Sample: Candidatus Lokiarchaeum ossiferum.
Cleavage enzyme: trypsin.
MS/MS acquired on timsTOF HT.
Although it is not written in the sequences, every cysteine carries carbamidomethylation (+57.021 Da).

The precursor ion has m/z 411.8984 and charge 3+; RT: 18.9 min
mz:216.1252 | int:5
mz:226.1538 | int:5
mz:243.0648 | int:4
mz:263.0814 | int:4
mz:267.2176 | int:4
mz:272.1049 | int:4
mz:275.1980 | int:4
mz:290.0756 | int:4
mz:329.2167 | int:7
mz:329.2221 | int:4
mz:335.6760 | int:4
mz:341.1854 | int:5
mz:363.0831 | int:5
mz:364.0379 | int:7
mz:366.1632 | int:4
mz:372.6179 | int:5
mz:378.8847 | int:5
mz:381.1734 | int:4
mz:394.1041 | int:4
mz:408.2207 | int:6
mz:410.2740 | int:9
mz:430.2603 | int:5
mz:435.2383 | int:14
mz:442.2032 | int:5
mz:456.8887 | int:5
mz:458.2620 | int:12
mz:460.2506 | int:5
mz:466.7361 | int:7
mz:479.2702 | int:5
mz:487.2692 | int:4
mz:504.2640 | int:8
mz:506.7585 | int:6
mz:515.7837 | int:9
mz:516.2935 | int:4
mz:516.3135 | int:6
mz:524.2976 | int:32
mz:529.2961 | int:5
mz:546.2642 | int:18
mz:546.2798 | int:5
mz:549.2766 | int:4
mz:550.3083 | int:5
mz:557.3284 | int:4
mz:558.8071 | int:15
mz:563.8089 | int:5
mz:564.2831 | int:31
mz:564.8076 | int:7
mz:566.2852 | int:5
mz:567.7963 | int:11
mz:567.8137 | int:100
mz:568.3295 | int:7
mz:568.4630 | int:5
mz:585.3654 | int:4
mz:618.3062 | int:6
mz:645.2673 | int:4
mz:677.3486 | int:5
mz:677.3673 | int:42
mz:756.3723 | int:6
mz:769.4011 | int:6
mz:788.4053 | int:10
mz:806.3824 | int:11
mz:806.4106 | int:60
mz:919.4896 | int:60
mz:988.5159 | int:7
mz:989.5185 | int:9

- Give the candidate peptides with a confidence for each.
  VSKLEIECKK (prob. 99%)

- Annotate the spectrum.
  internal SKL 329.2167
b4-18 410.2740
y3 435.2383
internal SKLE 458.2620
y7^2 460.2506
y8-17^2 515.7837
y8^2 524.2976
y4-18 546.2642
b5 557.3284
y9-18^2 558.8071
y4 564.2831
y9^2 567.8137
y5 677.3673
y6-18 788.4053
y6 806.4106
y7 919.4896

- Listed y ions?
  y3, y4, y5, y6, y7, y8 and y9.

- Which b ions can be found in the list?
  b5.

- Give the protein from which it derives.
  Transcription regulator TrmB N-terminal domain-containing protein (NEF87_001274, A0ABY6HQY6), residues 365 to 374.

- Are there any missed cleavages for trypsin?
  n = 2; after K3 and K9.